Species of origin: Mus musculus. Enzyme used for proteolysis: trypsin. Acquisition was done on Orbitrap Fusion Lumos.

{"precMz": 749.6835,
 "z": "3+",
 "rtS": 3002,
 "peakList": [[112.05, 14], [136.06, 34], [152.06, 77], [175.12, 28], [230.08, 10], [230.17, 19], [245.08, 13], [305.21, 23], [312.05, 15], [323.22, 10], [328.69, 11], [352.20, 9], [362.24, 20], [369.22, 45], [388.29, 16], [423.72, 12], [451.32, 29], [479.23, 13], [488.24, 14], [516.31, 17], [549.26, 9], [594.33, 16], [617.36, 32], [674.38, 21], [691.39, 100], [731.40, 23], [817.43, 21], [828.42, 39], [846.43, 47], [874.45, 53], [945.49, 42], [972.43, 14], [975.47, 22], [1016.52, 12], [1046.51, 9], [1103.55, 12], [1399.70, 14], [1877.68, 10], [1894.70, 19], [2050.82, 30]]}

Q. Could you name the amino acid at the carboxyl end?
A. It is arginine (R).

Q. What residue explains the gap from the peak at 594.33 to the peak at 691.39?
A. The peaks are 97.06 apart, matching proline (P) with residue mass 97.05.

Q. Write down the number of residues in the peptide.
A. Residue count: 21.

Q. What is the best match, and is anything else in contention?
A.
  (tmtpro)-GPGTGGDEASAAGGS(ph)PPQPPR 99%

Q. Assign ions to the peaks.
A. 175.12 y_1+; 230.08 int(GGD); 245.08 int(DE); 305.21 cleaved tag; 352.20 y_3-NH3+; 362.24 b_1+; 369.22 y_3+; 516.31 b_3+; 594.33 y_5+; 617.36 b_4+; 674.38 b_5+; 691.39 y_6+; 731.40 b_6+; 817.43 y_8-H3PO4+; 828.42 b_7-H2O+; 846.43 b_7+; 874.45 y_9-H3PO4+; 945.49 y_10-H3PO4+; 972.43 y_9+; 975.47 b_8+; 1016.52 y_11-H3PO4+; 1046.51 b_9+; 1103.55 y_12-H3PO4+

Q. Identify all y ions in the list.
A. y1, y3, y5, y6 and y9.

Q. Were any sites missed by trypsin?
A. There are none.

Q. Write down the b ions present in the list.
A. b1, b3, b4, b5, b6, b7, b8 and b9.

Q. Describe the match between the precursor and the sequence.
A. The mass error is -0.1 ppm, as the calculated m/z is 749.6836.